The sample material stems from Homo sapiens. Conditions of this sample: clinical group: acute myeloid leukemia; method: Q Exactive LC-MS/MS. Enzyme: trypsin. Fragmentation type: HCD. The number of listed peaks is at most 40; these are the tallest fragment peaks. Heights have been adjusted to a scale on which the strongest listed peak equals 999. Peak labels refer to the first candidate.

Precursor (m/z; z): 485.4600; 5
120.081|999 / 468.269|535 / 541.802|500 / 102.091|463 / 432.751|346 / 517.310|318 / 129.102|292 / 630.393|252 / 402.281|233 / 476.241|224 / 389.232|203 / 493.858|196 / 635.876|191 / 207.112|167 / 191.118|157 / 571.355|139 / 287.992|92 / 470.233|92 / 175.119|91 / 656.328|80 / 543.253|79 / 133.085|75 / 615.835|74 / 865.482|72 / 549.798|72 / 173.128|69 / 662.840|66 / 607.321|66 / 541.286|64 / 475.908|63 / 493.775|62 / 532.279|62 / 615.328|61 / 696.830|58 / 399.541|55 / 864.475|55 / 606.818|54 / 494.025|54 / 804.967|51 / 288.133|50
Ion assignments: y1 = 175.12, y3 = 402.28, y4 = 517.31, y5 = 630.39, y6++ = 389.23, y7++ = 432.75, y8++ = 468.27, y9++ = 541.80, b4 = 543.25, b5 = 656.33, b9++ = 549.80, b10++ = 606.82, b9-NH3++ = 541.29, int LNNQ = 470.23, F immonium = 120.08, b10++ isotope = 607.32
Sequence: EREQIKSLNNQFASFIDKVR selected as M+1 (40%); alternatively EREQIKSLNNQ[Deamidated]FASFIDKVR (35%); alternatively EREQIKSLNN[Deamidated]QFASFIDKVR (10%)
Protein's organism: Homo sapiens